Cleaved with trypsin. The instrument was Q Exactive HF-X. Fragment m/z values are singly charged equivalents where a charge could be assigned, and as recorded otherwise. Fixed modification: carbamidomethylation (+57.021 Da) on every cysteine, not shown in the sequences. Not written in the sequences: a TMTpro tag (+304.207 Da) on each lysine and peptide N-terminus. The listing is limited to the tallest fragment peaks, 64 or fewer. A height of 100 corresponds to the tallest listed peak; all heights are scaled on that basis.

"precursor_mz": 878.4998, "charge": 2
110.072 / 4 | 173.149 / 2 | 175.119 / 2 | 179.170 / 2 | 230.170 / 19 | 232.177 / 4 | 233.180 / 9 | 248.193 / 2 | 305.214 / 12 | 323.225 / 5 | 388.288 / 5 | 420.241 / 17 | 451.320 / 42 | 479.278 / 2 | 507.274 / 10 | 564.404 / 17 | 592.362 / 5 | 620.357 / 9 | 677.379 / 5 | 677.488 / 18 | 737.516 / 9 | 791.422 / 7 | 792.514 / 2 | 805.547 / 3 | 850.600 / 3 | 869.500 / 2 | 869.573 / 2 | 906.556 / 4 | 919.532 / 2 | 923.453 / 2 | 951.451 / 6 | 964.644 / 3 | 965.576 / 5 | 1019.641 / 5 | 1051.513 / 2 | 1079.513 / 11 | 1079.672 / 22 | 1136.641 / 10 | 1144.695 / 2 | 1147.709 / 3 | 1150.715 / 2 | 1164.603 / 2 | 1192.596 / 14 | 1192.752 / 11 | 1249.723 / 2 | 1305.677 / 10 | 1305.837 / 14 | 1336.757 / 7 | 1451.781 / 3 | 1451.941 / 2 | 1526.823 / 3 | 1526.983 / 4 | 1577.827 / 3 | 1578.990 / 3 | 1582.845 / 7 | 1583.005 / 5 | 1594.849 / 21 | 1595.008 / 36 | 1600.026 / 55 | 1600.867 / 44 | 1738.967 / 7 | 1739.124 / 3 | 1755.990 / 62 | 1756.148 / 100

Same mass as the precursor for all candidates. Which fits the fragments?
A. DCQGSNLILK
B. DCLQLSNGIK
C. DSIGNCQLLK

C, which is DSIGNCQLLK. Counting the matched b and y ions gives 8 for A, 6 for B and 17 for C.

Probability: 0.99
Peak annotations: whole tag (305.21), b1 (420.24), y1 (451.32), a2 (479.28), b2 (507.27), y2 (564.40), a3 (592.36), b3 (620.36), b4 (677.38), y3 (677.49), b5 (791.42), y4 (805.55), precursor-H2O²⁺ (869.50), a6 (923.45), b6 (951.45), y5 (965.58), a7 (1051.51), b7 (1079.51), y7 (1136.64), a8 (1164.60), b8 (1192.60), y8 (1249.72), b9 (1305.68), y9 (1336.76), precursor (1755.99)